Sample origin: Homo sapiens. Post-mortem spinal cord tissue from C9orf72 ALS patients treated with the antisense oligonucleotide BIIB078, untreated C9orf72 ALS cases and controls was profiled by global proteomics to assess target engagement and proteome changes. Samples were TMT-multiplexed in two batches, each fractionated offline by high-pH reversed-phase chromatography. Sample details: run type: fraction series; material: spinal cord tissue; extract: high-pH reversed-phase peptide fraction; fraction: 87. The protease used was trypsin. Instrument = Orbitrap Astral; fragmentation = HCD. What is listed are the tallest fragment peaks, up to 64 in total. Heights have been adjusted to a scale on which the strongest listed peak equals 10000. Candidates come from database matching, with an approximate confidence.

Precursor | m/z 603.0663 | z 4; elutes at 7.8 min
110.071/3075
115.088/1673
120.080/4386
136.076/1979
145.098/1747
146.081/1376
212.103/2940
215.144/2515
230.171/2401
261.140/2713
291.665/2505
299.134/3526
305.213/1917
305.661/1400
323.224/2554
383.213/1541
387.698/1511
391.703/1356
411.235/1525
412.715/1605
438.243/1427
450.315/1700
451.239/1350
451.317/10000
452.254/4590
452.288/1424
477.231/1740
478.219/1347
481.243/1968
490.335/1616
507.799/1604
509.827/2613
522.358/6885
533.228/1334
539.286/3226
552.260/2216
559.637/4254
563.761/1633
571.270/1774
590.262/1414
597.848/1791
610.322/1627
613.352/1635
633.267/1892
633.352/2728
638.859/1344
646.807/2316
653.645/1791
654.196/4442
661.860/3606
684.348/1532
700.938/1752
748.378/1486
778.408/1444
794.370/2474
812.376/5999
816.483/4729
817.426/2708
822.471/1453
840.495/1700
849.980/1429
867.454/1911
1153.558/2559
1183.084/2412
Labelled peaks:
  451.317 y1
  522.358 y2
  812.376 b5
  452.254 b1
  120.080 immonium F
  299.134 int PNS
  539.286 b2
  633.352 b4-64
  794.370 b5-18
  305.213 intact tag
  597.848 y8-18(2+)
  610.322 b3
  411.235 y5-18(2+)
  748.378 b5-64
ID: [+304.2071]-M[+15.9949]SASDPNSSIFLTDTAK[+304.2071]
Chance of being right: 90%
Modifications: a TMTpro tag on the N-terminus, oxidation on M1 and a TMTpro tag on K17
Chemical formula: C91[13C]14H171N21[15N]4O36S
Calculated monoisotopic mass: 2408.2390 Da
Precursor error: -1.2 ppm
Protein match: Tryptophan--tRNA ligase, cytoplasmic (WARS1, P23381)
Position in protein: 350-366
Organism: Homo sapiens
Neutral mass: 2408.236 Da